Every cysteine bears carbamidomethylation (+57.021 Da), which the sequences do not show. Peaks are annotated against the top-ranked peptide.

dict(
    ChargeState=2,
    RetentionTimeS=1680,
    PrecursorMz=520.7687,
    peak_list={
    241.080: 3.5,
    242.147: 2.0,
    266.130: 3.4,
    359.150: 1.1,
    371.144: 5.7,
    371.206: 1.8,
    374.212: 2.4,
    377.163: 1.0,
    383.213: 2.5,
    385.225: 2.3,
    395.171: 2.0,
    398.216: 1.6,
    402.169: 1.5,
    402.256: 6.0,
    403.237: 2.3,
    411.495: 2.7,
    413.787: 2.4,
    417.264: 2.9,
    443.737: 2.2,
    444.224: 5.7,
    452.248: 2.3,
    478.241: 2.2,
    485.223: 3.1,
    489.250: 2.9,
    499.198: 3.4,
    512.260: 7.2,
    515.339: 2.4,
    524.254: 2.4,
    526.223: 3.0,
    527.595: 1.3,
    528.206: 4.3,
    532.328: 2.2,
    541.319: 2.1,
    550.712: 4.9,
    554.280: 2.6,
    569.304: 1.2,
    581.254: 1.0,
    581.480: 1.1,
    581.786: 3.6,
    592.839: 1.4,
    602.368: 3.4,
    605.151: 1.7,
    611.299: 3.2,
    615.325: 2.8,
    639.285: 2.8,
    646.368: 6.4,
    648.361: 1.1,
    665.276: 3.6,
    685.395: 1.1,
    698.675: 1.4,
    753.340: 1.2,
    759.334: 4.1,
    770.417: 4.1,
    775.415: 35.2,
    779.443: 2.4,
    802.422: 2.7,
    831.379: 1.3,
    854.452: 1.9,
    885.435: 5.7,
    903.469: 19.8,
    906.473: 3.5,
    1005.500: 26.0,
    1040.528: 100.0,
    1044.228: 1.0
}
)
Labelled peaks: 402.256 -> y4, 515.339 -> y5, 646.368 -> y6, 775.415 -> y7, 903.469 -> y8, 452.248 -> y8²⁺, 266.130 -> b2, 395.171 -> b3, 639.285 -> b5, 753.340 -> b7, 385.225 -> y4-NH3, 443.737 -> y8-NH3²⁺, 377.163 -> b3-H2O, 611.299 -> a5, 512.260 -> prec-NH3²⁺
Best candidate: HQEMIGGLR
Confidence: 99%
Runners-up: nothing close
PTMs: none | Formula: C43H73N15O13S | Precursor error: -0.4 ppm | Explained intensity: 28% | Cleavages seen: 6 of 8 | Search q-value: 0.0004 | Organism: Homo sapiens | Observed mass: 1039.523 Da | Termini: one end was not made by the enzyme | Residues whose order the peaks leave open: L8-R9

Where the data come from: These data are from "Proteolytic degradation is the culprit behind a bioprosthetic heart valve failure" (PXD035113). The sample was sourced from Homo sapiens. Protein digestion was performed with trypsin. The mass spectrometer used for acquisition was maXis.